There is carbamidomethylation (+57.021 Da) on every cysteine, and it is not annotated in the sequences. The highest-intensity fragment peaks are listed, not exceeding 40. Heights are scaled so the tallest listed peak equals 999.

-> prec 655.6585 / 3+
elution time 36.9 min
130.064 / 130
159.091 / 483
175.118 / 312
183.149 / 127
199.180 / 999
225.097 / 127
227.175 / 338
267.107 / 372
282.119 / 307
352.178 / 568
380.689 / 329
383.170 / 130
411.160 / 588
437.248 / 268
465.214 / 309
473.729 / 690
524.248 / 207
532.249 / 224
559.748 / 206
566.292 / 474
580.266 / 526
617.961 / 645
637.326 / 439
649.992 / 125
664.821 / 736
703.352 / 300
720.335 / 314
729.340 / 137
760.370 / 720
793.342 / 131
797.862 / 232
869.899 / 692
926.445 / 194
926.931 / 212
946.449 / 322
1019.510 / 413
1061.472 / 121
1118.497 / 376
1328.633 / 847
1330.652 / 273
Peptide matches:
#1 ILGSHEPIGDWGHEYVR (prob. 0.99)
Calculated monoisotopic mass: 1963.9541 Da | Bond coverage: 12 of 16 | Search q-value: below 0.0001 | Protein match: 26S proteasome non-ATPase regulatory subunit 2 (rpn-1, Q9GZH5) | Protein's organism: Caenorhabditis elegans
Peak identities: a2 (199.180); y11 (1328.633); y11²⁺ (664.821); y6 (760.370); y15²⁺ (869.899); y7²⁺ (473.729); y16³⁺ (617.961); GSHE internal (411.160); y5²⁺ (352.178); y15³⁺ (580.266); Imm-W (159.091); y4 (566.292); b6 (637.326); b10 (1019.510); y9 (1118.497); HE internal (267.107); b2 (227.175); y6²⁺ (380.689); y7 (946.449); y12-H2O²⁺ (720.335); y1 (175.118); y7-NH3²⁺ (465.214); GSH internal (282.119); y5 (703.352); y3 (437.248); y9²⁺ (559.748); y16²⁺ (926.445); y12²⁺ (729.340); SH internal (225.097); y8 (1061.472)

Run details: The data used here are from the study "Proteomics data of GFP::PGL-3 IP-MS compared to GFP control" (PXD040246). The analysed material came from Caenorhabditis elegans. Sample details: material: embryos; treatment: heat stress (26 °C); extract: GFP-Trap immunoprecipitation. Protease used: trypsin. Spectra from Orbitrap Exploris 480, fragmentation method HCD.